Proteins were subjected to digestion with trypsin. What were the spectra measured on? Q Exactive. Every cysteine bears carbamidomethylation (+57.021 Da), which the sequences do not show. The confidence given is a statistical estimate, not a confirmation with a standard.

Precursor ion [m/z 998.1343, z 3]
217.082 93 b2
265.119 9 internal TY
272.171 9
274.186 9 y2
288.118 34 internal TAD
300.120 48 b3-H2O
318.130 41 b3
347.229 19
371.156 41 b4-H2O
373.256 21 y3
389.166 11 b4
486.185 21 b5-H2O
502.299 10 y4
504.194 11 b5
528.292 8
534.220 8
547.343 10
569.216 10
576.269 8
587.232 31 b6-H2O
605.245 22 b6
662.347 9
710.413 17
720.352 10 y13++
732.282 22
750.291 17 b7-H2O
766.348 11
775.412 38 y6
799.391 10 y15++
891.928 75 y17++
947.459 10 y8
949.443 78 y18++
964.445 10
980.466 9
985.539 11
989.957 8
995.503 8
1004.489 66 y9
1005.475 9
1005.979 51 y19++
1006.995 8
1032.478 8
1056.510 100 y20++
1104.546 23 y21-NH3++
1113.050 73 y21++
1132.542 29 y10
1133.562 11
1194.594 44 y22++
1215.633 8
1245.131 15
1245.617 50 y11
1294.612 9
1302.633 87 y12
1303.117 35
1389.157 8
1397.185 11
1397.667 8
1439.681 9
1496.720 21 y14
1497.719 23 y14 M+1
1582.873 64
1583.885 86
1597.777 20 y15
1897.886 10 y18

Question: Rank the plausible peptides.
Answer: SETADTYLTIDGQTGHGLQGGDCIEVVR (high)

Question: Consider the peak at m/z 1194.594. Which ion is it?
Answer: Assignment for m/z 1194.594: y22++, i.e. the last 22 residues (YLTIDGQTGHGLQGGDCIEVVR), charge 2+.